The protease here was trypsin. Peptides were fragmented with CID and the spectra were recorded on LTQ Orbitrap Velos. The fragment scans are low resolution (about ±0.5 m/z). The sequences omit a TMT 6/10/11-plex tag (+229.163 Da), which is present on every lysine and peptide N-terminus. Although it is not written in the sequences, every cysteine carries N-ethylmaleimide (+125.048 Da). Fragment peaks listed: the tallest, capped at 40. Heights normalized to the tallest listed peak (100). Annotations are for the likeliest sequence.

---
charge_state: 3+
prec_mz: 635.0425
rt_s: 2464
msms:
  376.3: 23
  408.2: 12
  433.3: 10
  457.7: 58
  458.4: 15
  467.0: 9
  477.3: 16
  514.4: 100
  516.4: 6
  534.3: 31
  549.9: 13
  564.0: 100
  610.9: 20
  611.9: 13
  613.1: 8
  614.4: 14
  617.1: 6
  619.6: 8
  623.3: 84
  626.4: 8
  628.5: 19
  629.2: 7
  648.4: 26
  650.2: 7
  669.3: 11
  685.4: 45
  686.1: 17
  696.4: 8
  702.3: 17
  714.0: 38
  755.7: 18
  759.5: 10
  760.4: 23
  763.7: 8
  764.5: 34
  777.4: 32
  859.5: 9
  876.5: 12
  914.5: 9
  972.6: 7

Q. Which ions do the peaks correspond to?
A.
- b8^2+, 564.0
- b7^2+, 514.4
- b6^2+, 457.7
- b10^2+, 685.4
- b11^2+, 714.0
- b12^2+, 764.5
- y5, 777.4
- y3, 534.3
- y4, 648.4
- y1, 376.3
- y5-17, 760.4
- b9^2+, 628.5
- b12-18^2+, 755.7
- b4, 702.3
- y2, 477.3
- b5^2+, 408.2
- y6, 876.5
- y5-18, 759.5
- y6-17, 859.5
- b6, 914.5
- y7-17, 972.6
- y3-18, 516.4

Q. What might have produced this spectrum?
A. TSHFLVLVENGTK
Assignment confidence: 0.99
Competing matches: none close

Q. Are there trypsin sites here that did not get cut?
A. Missed sites: 0.

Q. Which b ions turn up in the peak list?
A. b4, b5, b6, b7, b8, b9, b10, b11 and b12.